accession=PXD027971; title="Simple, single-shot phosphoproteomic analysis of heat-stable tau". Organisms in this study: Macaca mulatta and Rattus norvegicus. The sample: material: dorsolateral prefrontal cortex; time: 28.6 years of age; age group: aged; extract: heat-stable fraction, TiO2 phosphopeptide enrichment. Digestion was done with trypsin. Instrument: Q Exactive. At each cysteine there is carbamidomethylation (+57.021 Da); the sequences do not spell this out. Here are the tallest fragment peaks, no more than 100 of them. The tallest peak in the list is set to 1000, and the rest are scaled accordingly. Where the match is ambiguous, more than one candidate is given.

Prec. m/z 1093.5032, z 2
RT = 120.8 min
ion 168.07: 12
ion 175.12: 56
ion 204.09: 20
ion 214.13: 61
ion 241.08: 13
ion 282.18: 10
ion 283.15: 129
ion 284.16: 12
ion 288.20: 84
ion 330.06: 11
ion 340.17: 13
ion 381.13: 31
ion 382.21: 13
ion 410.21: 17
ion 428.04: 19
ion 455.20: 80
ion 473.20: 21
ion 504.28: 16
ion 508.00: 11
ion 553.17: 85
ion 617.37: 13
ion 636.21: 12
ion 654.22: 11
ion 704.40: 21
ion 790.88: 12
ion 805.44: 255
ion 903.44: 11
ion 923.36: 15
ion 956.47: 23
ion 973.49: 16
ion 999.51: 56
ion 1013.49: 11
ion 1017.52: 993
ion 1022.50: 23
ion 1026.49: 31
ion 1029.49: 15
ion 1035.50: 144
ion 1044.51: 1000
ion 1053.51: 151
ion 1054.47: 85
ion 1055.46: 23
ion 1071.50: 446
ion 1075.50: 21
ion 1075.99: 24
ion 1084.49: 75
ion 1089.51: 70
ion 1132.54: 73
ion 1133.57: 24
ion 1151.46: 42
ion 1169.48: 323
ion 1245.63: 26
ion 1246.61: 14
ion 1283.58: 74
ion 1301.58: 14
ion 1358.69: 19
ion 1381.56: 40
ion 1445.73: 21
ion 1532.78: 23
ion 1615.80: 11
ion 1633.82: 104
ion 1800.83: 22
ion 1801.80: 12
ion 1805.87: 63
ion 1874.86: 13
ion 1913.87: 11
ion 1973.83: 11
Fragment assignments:
288.20 → y2 +LR
504.28 → y4 +SE
704.40 → y6 +SL
805.44 → y7 +T
1017.52 → y9 +PD
1132.54 → y10 +D
1245.63 → y11 +I
1445.73 → y13 +SL
1532.78 → y14 +S
1633.82 → y15 +T
1805.87 → y17 +GD
903.44 → y17++
214.13 → b2 +RG
381.13 → b3 +S(ph)
553.17 → b5 +GD
654.22 → b6 +T
1169.48 → b11
1381.56 → b13 +PD
999.51 → y9-H2O
1615.80 → y15-H2O
283.15 → b3-H3PO4
340.17 → b4-H3PO4
455.20 → b5-H3PO4
636.21 → b6-H2O
923.36 → b9-H2O
956.47 → b10-H3PO4
1071.50 → b11-H3PO4
1151.46 → b11-H2O
1283.58 → b13-H3PO4
1800.83 → b18-H3PO4
1044.51 → prec-H3PO4++
1084.49 → prec-H2O++
Putative IDs:
1. RGS(ph)GDTSSLIDPDTSLSELR, 99%
Elemental formula: C85H145N26O39P | Monoisotopic mass: 2184.9900 Da | Share of listed intensity explained: 81% | Cleavages seen: 12 of 19 | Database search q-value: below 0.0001 | Residues the ladder does not order: R1-G2, G4-D5, S8-L9, P12-D13, S15-L16, S17-E18, L19-R20